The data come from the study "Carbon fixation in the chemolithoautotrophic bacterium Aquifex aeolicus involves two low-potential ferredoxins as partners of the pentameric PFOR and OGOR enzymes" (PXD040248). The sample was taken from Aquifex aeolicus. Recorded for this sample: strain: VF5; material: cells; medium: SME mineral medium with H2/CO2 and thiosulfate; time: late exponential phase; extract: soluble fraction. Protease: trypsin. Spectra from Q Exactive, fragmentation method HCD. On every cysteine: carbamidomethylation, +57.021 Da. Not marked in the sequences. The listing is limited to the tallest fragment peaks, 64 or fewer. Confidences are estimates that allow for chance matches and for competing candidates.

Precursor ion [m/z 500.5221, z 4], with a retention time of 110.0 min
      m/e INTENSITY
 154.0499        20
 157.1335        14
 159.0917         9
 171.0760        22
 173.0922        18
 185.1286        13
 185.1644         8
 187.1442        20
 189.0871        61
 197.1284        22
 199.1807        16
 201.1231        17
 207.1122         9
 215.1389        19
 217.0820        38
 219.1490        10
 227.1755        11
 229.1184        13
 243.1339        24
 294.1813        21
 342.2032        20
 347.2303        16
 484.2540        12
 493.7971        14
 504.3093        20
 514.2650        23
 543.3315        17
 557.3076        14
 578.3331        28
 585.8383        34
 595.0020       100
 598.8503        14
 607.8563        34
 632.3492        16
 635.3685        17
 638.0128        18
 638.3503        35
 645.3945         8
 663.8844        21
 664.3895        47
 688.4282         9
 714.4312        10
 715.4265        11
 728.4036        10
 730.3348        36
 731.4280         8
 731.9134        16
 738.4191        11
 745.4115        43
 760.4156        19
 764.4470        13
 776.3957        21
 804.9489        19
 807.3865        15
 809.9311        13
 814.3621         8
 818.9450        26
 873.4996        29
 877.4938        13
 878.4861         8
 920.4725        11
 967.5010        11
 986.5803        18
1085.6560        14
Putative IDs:
* SEIREDVYIRPIAYFK, firm, 99%
Modifications: none; Explained intensity: 34%; Bond coverage: 8 of 15; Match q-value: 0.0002; Observed mass: 1998.059 Da
Interpreted peaks: 189.0871 a2; 217.0820 b2; 294.1813 y2; 504.3093 y8^2; 514.2650 int. IRED; 557.3076 y13^3; 585.8383 y9^2; 595.0020 y14^3; 635.3685 y10^2; 638.0128 y15^3; 638.3503 y15^3+i; 730.3348 b6; 738.4191 y6; 877.4938 y7-NH3
Probably mixed in: ATIEVIIDKELQK, charge 3, m/z 500.63; its peaks: 173.0922 b2; 645.3945 y5; 760.4156 y6; 873.4996 y7; 1085.6560 y9